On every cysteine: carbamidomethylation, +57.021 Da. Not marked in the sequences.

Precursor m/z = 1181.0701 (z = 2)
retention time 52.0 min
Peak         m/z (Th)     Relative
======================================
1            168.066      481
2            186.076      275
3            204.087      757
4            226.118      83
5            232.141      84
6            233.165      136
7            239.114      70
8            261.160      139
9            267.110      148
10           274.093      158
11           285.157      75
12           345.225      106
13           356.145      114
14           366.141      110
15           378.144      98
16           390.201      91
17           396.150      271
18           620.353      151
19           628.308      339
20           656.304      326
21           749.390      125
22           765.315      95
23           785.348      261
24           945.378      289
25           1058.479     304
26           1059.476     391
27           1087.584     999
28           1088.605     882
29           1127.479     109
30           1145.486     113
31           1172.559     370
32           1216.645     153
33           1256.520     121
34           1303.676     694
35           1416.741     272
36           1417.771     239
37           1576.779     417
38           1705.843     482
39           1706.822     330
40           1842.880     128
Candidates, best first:
1) FLEEHECLSEPQLEQFLGR | confident, 99%
Modified residues: only the fixed ones
Molecular formula: C104H157N27O34S
Calculated monoisotopic mass: 2360.1107 Da
Cleavages seen: 13 of 18
Protein match: Potassium channel subfamily K member 1 (Kcnk1, O08581)
Assignments: int PQ 226.118 | y2 232.141 | a2 233.165 | int EH-CO 239.114 | b2 261.160 | int EH 267.110 | y3 345.225 | int EEH-H2O 378.144 | b3 390.201 | int EEH 396.150 | y5 620.353 | a5 628.308 | b5 656.304 | y6 749.390 | b6 785.348 | b7 945.378 | b8 1058.479 | b8 isotope 1059.476 | y9 1087.584 | b9-H2O 1127.479 | b9 1145.486 | precursor-NH3^2 1172.559 | y10 1216.645 | b10-H2O 1256.520 | y11 1303.676 | y12 1416.741 | y13 1576.779 | y14 1705.843 | y15 1842.880

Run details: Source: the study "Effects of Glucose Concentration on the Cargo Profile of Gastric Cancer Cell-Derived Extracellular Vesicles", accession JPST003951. Sample origin: Mus musculus. Sample conditions: strain: GAN-KP gastric cancer cells; material: extracellular vesicles from conditioned medium. Enzymatic digestion was performed using trypsin. Measurements were performed with Q Exactive as the instrument.